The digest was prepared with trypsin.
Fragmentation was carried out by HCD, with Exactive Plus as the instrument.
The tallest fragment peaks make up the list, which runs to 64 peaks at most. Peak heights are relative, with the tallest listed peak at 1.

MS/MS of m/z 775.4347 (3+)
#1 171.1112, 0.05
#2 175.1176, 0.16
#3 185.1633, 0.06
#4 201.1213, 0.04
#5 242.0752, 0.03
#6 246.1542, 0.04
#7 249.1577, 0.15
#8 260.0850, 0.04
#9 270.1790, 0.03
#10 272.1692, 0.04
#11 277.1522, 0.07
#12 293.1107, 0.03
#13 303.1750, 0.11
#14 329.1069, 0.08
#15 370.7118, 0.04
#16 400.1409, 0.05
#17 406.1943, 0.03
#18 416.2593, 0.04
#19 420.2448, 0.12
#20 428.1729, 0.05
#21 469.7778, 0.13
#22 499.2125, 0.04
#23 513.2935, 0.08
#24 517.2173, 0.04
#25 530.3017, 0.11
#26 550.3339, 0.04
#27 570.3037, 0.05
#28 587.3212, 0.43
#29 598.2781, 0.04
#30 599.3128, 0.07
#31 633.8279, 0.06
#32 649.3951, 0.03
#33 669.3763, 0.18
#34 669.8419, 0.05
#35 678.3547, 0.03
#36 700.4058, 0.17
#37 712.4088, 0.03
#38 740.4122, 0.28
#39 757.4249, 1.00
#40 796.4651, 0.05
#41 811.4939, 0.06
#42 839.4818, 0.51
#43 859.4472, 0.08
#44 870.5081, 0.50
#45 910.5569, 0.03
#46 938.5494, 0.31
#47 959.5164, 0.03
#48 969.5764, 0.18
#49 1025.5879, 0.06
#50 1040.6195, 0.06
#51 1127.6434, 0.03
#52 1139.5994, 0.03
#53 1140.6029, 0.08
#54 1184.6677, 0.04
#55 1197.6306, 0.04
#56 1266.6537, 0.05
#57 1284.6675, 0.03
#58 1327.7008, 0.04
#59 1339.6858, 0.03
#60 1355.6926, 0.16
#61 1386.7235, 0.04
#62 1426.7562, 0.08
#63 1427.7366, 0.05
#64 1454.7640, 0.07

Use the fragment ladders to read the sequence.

The 3+ precursor ion, m/z 775.4347, has neutral mass 2323.282 Da.

Here is the y series, read from the C-terminus and starting from water plus a proton (19.018):
y1 175.1176: +156.0998 = R
y2 246.1542: +71.0366 = A
y3 303.1750: +57.0208 = G
y4 416.2593: +113.0843 = L/I
y5 530.3017: +114.0424 = N
y6 587.3212: +57.0195 = G
y7 700.4058: +113.0846 = L/I
y8 757.4249: +57.0191 = G
y9 870.5081: +113.0832 = L/I
y10 969.5764: +99.0683 = V
y11 1040.6195: +71.0431 = A
y12 1127.6434: +87.0239 = S
y13 1184.6677: +57.0243 = G
y15 1386.7235: +202.0558 = a mass that would fit D + S
Gap between the last y ion and the whole peptide (MH+): 937.57 = unidentified residues

Reading the b ions from the N-terminus, with a proton (1.007) as the start:
b? 570.3037: +569.2964 = unidentified residues
b? 669.3763: +99.0726 = V
b? 740.4122: +71.0359 = A
b? 839.4818: +99.0696 = V
b? 938.5494: +99.0676 = V
b? 1025.5879: +87.0385 = S
b? 1140.6029: +115.0150 = D
b? 1197.6306: +57.0277 = G
b? 1284.6675: +87.0369 = S
b? 1355.6926: +71.0251 = A
b? 1454.7640: +99.0714 = V

From these steps alone: [gap 569.2964]VAVVSDGSAVLGLGNLGAR. L is written for L/I.

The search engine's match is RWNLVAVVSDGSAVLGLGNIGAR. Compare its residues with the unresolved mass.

569.2964: RWNL, 569.307 by calculation
Its calculated mass is 2323.276 Da, and the precursor gives 2323.282.

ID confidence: 99%
Marked peaks: internal VA 171.11, y1 175.12, internal SDG-H2O 242.08, y2 246.15, internal SDG 260.09, internal VAV 270.18, y3 303.18, b6^2 370.71, y4 416.26, b7^2 420.24, b8^2 469.78, b9^2 513.29, y5 530.30, b4 570.30, y6 587.32, b11^2 599.31, b12-H2O^2 633.83, b5 669.38, b13-NH3^2 669.84, b13^2 678.35, y7 700.41, b6 740.41, y8 757.42, b7 839.48, y9 870.51, a8 910.56, b8 938.55, y10 969.58, b9 1025.59, y11 1040.62, y12 1127.64, b10 1140.60, y13 1184.67, b11 1197.63, b12-H2O 1266.65, b12 1284.67, a13 1327.70, b13 1355.69, y15 1386.72, b14 1454.76
Probable second peptide in the scan: IYEVTPGHSSLEDVFVYLVR [z=3] - b2 277.15, b3 406.19, y4 550.33, y5 649.40, y6 796.47, y9 1139.60